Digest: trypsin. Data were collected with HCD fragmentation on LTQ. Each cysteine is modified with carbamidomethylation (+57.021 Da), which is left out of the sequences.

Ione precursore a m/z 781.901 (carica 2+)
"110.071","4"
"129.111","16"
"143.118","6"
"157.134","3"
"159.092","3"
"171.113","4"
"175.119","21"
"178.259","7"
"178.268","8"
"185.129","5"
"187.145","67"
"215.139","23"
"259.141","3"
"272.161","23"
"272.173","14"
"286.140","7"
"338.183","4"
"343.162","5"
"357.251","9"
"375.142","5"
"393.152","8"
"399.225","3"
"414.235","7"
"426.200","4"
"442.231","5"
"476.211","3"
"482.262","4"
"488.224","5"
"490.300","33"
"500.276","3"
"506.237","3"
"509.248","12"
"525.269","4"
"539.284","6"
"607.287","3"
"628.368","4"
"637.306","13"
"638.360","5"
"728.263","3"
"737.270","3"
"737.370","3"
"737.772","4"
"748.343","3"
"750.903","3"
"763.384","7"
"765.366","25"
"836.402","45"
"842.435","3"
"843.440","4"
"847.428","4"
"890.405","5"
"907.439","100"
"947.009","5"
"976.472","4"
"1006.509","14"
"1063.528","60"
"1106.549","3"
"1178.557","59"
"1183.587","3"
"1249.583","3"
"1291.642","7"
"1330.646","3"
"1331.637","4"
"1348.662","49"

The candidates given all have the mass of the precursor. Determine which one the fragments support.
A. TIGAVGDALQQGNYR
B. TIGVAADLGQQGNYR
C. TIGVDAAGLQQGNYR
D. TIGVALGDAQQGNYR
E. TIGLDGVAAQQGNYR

(E)
Per candidate, the matched b and y ions number 9 for A, 9 for B, 11 for C, 11 for D and 15 for E.

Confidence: 99%
Fragment matches:
| m/z | ion |
|---|---|
| 175.119 | y1 |
| 338.183 | y2 |
| 509.248 | y4 |
| 637.306 | y5 |
| 765.366 | y6 |
| 836.402 | y7 |
| 907.439 | y8 |
| 1006.509 | y9 |
| 1063.528 | y10 |
| 1178.557 | y11 |
| 1291.642 | y12 |
| 1348.662 | y13 |
| 215.139 | b2 |
| 272.161 | b3 |
| 500.276 | b5 |
| 748.343 | y6-NH3 |
| 890.405 | y8-NH3 |
| 1330.646 | y13-H2O |
| 1331.637 | y13-NH3 |
| 482.262 | b5-H2O |
| 539.284 | b6-H2O |
| 187.145 | a2 |
| 143.118 | int. IG-CO |
| 171.113 | int. IG |
| 286.140 | int. GLD |
| 343.162 | int. GLDG |
| 399.225 | int. IGLD |